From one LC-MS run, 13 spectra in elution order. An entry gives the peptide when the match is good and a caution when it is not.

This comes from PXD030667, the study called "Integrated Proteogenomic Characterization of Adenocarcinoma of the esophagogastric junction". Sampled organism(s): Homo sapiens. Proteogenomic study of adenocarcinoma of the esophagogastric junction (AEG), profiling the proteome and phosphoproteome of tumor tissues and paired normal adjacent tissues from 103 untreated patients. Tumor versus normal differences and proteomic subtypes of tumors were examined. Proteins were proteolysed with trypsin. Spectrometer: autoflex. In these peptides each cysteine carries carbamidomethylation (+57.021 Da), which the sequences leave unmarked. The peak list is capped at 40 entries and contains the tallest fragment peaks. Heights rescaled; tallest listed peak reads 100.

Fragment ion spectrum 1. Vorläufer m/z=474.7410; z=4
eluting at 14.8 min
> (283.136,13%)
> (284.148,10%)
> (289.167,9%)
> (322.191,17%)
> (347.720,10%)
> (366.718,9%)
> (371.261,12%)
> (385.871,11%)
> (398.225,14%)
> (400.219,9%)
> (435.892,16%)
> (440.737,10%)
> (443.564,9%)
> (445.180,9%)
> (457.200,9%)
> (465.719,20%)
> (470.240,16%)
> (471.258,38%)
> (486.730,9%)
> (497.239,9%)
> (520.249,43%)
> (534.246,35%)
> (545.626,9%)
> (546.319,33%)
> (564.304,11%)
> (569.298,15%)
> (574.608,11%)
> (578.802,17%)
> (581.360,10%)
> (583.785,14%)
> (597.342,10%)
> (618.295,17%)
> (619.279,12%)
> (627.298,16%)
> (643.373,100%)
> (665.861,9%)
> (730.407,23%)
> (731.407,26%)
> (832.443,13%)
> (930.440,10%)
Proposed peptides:
* RKS(ph)NHLNHVSPGQLTK (prob. 90%)
Chemical formula: C77H131N28O26P
Cleavages seen: 7 of 15
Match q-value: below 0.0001
Precursor neutral mass: 1894.935 Da
Order taken from the database: R1-N4, L6-N7, G12-K16
Ion assignments:
643.373,y6
534.246,b8++
546.319,y5
730.407,y7
465.719,b7++
322.191,y6++
618.295,b10-H2O++
470.240,precursor-H2O++++
627.298,b10++
583.785,b9++
832.443,b7-H3PO4
930.440,b7
597.342,y11++
665.861,y12++
457.200,b7-NH3++
400.219,internal GQLT

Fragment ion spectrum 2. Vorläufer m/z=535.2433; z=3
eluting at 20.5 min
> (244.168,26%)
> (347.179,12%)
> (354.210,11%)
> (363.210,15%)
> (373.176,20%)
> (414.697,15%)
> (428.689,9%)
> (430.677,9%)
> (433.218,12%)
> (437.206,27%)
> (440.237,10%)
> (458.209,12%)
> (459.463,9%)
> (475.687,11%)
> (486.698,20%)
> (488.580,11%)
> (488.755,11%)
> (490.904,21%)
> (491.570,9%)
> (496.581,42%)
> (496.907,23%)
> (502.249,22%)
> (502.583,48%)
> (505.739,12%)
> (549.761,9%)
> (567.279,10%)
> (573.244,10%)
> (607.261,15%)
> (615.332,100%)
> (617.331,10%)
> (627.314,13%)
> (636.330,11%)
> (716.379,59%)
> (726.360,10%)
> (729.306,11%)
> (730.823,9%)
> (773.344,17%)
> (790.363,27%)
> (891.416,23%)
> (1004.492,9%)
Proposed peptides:
* KKDEGS(ph)YTLEEPK (prob. 99%)
Chemical formula: C66H107N16O28P
Cleavages seen: 5 of 12
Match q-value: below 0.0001
Precursor neutral mass: 1602.708 Da
Order taken from the database: K1-Y7
Ion assignments:
615.332,y5
716.379,y6
502.583,precursor-H3PO4+++
790.363,b7-H3PO4
244.168,y2
891.416,b8-H3PO4
502.249,y4
607.261,b10-H2O++
627.314,b6-H3PO4
729.306,b12++
354.210,b3-H2O
567.279,b10-H3PO4++
1004.492,b9-H3PO4

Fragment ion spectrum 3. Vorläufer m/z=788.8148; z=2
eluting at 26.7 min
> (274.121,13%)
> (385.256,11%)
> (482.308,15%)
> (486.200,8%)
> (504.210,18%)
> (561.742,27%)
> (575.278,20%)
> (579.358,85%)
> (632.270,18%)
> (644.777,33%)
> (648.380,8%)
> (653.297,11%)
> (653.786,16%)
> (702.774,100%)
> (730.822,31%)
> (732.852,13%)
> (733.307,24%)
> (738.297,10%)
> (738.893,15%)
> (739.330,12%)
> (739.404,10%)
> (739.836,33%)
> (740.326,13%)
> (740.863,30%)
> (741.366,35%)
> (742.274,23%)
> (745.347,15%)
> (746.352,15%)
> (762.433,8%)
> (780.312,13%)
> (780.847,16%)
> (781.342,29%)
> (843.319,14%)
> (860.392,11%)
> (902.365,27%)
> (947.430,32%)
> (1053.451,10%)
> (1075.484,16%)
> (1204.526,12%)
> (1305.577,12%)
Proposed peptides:
* TAPSS(ph)PLTS(ph)PSDTR (prob. 90%)
Chemical formula: C58H99N17O30P2
Cleavages seen: 6 of 13
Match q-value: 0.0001
Precursor neutral mass: 1575.615 Da
Order taken from the database: P3-S5, P6-L7, P10-R14
Ion assignments:
702.774,y12++
739.836,precursor-H3PO4++
561.742,y10-H3PO4++
742.274,y6
575.278,y5
653.786,y12-H3PO4++
745.347,y7-H3PO4
843.319,y7
780.312,precursor-NH3++
738.297,y13++
1053.451,y9

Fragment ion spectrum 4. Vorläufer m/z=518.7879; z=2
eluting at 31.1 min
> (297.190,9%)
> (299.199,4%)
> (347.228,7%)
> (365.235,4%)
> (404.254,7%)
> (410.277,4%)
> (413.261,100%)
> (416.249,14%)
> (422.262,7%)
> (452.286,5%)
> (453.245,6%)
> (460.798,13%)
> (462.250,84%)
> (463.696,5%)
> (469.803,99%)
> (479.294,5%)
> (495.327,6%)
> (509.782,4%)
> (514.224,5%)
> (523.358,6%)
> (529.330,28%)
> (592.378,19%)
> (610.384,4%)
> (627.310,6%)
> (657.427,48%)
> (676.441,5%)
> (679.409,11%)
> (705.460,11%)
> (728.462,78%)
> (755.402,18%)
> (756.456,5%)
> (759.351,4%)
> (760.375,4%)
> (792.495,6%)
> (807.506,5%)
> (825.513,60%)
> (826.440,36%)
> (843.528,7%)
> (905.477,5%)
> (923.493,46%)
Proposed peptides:
* LPAKLS(ph)ISK (prob. 85%)
* LPAKLSIS(ph)K (prob. 15%)
The peaks do not settle the modification site.
Chemical formula: C44H82N11O15P
Cleavages seen: 6 of 8
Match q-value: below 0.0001
Precursor neutral mass: 1035.561 Da
Order taken from the database: I7-K9
Ion assignments for the first candidate:
413.261,y8-H3PO4++
469.803,precursor-H3PO4++
462.250,y8++
728.462,y7-H3PO4
825.513,y8-H3PO4
657.427,y6-H3PO4
923.493,y8
826.440,y7
529.330,y5-H3PO4
592.378,b6-H3PO4
755.402,y6
416.249,y4-H3PO4
705.460,b7-H3PO4
297.190,internal PAK
347.228,y3
523.358,b5
792.495,b8-H3PO4
453.245,y8-H2O++
627.310,y5
514.224,y4
905.477,y8-H2O
509.782,precursor-H2O++
410.277,b4

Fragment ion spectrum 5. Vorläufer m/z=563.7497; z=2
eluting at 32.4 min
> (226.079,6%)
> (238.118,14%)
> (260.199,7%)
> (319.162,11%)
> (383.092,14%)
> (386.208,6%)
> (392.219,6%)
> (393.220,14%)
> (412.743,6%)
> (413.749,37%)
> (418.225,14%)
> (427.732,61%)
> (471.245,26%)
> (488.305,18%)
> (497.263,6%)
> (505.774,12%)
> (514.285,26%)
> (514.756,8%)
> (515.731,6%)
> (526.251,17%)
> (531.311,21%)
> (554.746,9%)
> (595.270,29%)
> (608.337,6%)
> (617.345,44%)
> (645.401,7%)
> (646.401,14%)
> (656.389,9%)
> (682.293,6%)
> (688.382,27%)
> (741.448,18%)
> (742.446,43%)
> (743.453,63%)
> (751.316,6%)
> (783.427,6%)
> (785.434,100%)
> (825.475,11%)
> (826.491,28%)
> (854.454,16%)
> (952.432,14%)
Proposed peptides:
* SSS(ph)PAELDLK (prob. 99%)
Chemical formula: C44H76N11O21P
Cleavages seen: 5 of 9
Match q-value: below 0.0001
Precursor neutral mass: 1125.485 Da
Order taken from the database: L7-K10
Ion assignments:
785.434,y7
427.732,y8-H3PO4++
617.345,y5
688.382,y6
471.245,y9-H3PO4++
488.305,y4
854.454,y8-H3PO4
393.220,y7++
952.432,y8
554.746,precursor-H2O++

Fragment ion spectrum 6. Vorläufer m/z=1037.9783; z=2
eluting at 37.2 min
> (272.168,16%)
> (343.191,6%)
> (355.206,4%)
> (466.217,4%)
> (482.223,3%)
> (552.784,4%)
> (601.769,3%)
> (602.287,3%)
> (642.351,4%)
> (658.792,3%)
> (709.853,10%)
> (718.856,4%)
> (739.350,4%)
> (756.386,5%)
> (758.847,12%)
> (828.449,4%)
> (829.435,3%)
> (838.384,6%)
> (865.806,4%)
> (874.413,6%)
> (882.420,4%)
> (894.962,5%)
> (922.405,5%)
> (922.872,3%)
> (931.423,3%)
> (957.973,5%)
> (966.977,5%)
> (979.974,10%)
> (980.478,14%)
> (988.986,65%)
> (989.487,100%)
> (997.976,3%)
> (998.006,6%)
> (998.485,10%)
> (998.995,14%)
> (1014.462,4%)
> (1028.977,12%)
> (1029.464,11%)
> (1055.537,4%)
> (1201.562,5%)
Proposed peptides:
* TLQTDSIDSFETQRT(ph)PR (prob. 85%)
Chemical formula: C83H136N25O35P
Cleavages seen: 6 of 16
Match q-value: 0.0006
Precursor neutral mass: 2073.942 Da
Order taken from the database: T1-Q3, T4-D5, S6-I7, S9-E11, T12-T15, P16-R17
Ion assignments:
989.487,precursor-H3PO4++ 13C
988.986,precursor-H3PO4++
272.168,y2
758.847,y12++
1028.977,precursor-H2O++
1029.464,precursor-NH3++
709.853,y12-H3PO4++
343.191,b3
874.413,b8
838.384,y6
922.405,y15-NH3++
355.206,y3-H3PO4
658.792,y10++

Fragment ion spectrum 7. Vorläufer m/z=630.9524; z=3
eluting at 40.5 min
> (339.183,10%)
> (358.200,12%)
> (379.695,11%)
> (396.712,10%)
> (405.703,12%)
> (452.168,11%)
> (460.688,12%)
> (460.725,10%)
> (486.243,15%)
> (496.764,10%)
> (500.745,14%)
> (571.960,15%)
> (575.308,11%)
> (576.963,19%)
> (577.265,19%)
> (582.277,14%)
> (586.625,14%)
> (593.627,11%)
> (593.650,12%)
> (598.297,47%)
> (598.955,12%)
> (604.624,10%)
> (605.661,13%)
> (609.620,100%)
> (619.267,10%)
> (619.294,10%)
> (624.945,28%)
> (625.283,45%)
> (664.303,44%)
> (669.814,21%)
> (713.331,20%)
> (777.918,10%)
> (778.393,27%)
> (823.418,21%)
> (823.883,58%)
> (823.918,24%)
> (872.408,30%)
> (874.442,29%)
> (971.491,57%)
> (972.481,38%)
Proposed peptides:
* M(ox)PSARPPS(ph)PPLSSWER (prob. 80%)
* M(ox)PS(ph)ARPPSPPLSSWER (prob. 5%)
The peaks do not settle the modification site.
Precursor neutral mass: 1889.835 Da
Ion assignments for the first candidate:
609.620,precursor-CH4SO+++
823.883,y14++
971.491,y8
598.297,precursor-H3PO4+++
625.283,precursor-NH3+++
664.303,y5
872.408,y15++
874.442,y7
624.945,precursor-H2O+++
823.918,y15-H3PO4++ 13C
823.418,y15-H3PO4++
577.265,y4
486.243,y8++
460.688,b8++
452.168,b8-NH3++

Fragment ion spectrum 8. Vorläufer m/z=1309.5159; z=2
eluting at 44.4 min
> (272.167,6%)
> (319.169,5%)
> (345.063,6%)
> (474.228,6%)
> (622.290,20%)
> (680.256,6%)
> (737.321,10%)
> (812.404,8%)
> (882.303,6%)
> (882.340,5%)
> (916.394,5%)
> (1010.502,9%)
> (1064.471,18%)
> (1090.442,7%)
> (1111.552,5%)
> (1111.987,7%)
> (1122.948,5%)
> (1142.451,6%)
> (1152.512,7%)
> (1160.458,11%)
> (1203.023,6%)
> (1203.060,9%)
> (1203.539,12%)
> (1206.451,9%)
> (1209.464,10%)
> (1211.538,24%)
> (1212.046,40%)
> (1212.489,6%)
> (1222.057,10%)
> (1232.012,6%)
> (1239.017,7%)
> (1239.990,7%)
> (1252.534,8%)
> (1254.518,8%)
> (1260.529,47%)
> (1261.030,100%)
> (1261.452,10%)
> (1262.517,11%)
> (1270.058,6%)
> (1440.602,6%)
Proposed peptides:
* SLS(ph)KS(ph)DSDLLTCSPTEDATMGSR (prob. 20%)
* S(ph)LSKS(ph)DSDLLTCSPTEDATMGSR (prob. 20%)
* S(ph)LS(ph)KSDSDLLTCSPTEDATMGSR (prob. 15%)
* SLS(ph)KSDS(ph)DLLTCSPTEDATMGSR (prob. 10%)
The peaks do not settle the modification site.
Precursor neutral mass: 2617.017 Da
Ion assignments for the first candidate:
1261.030,precursor-H3PO4++ 13C
1260.529,precursor-H3PO4++
622.290,y6
1064.471,y10
1160.458,y21-H3PO4++
737.321,y7
1209.464,y21++
1206.451,b10
680.256,b6-H3PO4
882.340,b8-H3PO4
319.169,y3

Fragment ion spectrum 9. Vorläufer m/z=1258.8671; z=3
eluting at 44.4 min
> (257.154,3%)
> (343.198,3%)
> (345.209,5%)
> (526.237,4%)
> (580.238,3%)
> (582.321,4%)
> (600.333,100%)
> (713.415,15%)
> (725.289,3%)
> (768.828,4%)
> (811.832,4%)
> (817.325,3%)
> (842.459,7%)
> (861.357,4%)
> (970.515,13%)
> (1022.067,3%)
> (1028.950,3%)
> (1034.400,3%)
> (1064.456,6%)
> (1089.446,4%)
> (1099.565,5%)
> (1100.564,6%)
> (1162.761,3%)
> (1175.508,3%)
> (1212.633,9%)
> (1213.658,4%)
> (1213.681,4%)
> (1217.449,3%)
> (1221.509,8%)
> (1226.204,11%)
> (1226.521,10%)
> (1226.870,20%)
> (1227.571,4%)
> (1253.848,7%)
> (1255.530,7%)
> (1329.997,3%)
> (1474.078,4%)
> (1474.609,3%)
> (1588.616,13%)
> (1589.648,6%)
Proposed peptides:
* NGFPHPEPDCNPSEAASEES(ph)NSEIEQEIPVEQK (prob. 30%)
* NGFPHPEPDCNPSEAAS(ph)EESNSEIEQEIPVEQK (prob. 25%)
* NGFPHPEPDCNPSEAASEESNS(ph)EIEQEIPVEQK (prob. 25%)
* NGFPHPEPDCNPS(ph)EAASEESNSEIEQEIPVEQK (prob. 10%)
The peaks do not settle the modification site.
Precursor neutral mass: 3773.579 Da
Ion assignments for the first candidate:
600.333,y5
713.415,y6
970.515,y8
1226.204,precursor-H3PO4+++
1212.633,y10
842.459,y7
1255.530,y22++
1100.564,y9 13C
1099.565,y9
582.321,y5-H2O
1329.997,b24-NH3++
1217.449,b22++
725.289,b13++

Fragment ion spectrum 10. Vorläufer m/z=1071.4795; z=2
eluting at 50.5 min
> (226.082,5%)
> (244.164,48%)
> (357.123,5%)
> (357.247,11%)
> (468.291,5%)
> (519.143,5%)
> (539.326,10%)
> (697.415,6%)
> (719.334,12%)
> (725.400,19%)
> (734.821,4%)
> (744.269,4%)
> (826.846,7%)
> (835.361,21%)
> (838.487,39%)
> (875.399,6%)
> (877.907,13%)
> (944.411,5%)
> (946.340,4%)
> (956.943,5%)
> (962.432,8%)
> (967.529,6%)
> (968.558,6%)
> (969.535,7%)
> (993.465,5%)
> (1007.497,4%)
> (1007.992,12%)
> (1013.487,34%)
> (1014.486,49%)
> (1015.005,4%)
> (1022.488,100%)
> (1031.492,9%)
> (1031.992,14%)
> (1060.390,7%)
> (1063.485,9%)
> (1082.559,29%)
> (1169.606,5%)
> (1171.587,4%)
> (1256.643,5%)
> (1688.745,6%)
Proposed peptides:
* RPTLAWLEDSSS(ph)CSDIPK (prob. 60%)
* RPTLAWLEDSS(ph)SCSDIPK (prob. 25%)
* RPTLAWLEDS(ph)SSCSDIPK (prob. 10%)
The peaks do not settle the modification site.
Precursor neutral mass: 2140.944 Da
Ion assignments for the first candidate:
1022.488,precursor-H3PO4++
244.164,y2
838.487,b7
1082.559,b9
725.400,b6
719.334,y6
357.247,y3
539.326,b5
962.432,y9-H3PO4
1060.390,y9
826.846,b14-H2O++
967.529,b8
875.399,y8-H3PO4
468.291,b4

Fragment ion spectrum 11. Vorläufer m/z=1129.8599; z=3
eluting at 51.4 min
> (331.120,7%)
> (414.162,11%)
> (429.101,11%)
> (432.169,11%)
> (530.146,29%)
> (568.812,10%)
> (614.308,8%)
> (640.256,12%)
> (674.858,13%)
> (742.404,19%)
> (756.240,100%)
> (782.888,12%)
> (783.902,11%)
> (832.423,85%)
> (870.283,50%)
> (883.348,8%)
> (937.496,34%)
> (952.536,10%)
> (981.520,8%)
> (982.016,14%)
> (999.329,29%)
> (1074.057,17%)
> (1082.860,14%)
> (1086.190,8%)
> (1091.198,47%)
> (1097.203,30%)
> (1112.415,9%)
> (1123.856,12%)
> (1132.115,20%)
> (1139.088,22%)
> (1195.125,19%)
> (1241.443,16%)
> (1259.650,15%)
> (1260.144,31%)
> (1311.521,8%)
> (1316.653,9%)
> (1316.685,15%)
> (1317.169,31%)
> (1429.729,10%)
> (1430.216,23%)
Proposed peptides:
* KSPSDVKPLPSPDTDVPLSSVEIENPETS(ph)DQ (prob. 90%)
* KSPSDVKPLPSPDTDVPLSSVEIENPET(ph)SDQ (prob. 5%)
The peaks do not settle the modification site.
Chemical formula: C141H228N35O59P
Cleavages seen: 15 of 30
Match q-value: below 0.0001
Precursor neutral mass: 3386.558 Da
Order taken from the database: K1-V6, P8-L9, P10-S11, P12-D13, T14-D15, P17-L18, S19-V21, P26-E27, S29-Q31
Ion assignments for the first candidate:
756.240,y6
832.423,b16++
870.283,y7
937.496,b18++
1260.144,b24++ 13C
1097.203,precursor-H3PO4+++
530.146,y4
999.329,y8
742.404,b7
1195.125,b23++
1074.057,b21++
1241.443,y10
1259.650,b24++
1316.685,b25++
674.858,b13++
782.888,b15++
1123.856,precursor-H2O+++
429.101,y3
432.169,y4-H3PO4
568.812,b11++
952.536,b9
1429.729,b27++
1112.415,y9
614.308,b6
331.120,y3-H3PO4

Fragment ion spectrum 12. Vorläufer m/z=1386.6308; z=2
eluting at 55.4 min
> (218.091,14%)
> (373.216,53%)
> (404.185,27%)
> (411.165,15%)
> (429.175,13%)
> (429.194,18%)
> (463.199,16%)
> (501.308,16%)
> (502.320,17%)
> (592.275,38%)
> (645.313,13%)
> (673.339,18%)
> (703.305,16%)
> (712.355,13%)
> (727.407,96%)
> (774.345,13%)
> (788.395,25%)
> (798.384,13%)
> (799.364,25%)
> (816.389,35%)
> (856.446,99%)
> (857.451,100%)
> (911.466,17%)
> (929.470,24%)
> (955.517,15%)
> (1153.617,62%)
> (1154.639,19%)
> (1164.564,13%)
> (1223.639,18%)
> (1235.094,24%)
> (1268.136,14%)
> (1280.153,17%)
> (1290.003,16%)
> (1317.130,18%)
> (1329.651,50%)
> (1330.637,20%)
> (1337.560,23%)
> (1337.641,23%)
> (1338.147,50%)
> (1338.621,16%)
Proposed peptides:
* NMTVEQLLTGS(ph)PTS(ph)PTVEPEKPTR (prob. 45%)
* NMTVEQLLTGSPT(ph)S(ph)PTVEPEKPTR (prob. 20%)
* NMTVEQLLT(ph)GSPTS(ph)PTVEPEKPTR (prob. 15%)
The peaks do not settle the modification site.
Precursor neutral mass: 2771.247 Da
Ion assignments for the first candidate:
857.451,y7 13C
856.446,y7
727.407,y6
1153.617,y10
373.216,y3
1338.147,precursor-H3PO4++ 13C
816.389,b7
788.395,a7
799.364,b7-NH3
929.470,b8
1337.641,precursor-H3PO4++
911.466,b8-H2O
703.305,b6
501.308,y4
955.517,y8
429.175,b4-NH3
798.384,b7-H2O
1164.564,y21-H3PO4++

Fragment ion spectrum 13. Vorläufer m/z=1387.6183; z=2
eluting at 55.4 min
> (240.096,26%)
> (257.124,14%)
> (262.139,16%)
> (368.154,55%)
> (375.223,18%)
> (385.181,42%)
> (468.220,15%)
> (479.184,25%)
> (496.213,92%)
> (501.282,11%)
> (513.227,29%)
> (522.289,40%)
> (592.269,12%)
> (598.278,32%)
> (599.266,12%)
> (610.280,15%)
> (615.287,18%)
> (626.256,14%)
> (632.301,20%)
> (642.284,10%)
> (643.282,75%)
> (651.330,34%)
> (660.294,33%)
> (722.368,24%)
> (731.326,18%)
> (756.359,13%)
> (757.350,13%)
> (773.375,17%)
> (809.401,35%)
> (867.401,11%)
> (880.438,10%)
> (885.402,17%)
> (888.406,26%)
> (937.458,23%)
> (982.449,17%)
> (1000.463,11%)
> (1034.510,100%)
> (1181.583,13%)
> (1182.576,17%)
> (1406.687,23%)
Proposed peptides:
* (pyro)-QQQQFSS(ph)LDDKPQFPGASAEFIDK (prob. 50%)
* (pyro)-QQQQFS(ph)SLDDKPQFPGASAEFIDK (prob. 45%)
The peaks do not settle the modification site.
Precursor neutral mass: 2773.222 Da
Ion assignments for the first candidate:
1034.510,y10
496.213,b4
643.282,b5
368.154,b3
385.181,internal QQQ
522.289,y4
809.401,y7
651.330,y5
513.227,internal PGASAE
240.096,b2
479.184,b4-NH3
722.368,y6
937.458,y9
1406.687,y13
375.223,y3
615.287,a5
262.139,y2
468.220,a4
257.124,internal QQ
626.256,b5-NH3
1181.583,y11
501.282,internal KPQF
880.438,y8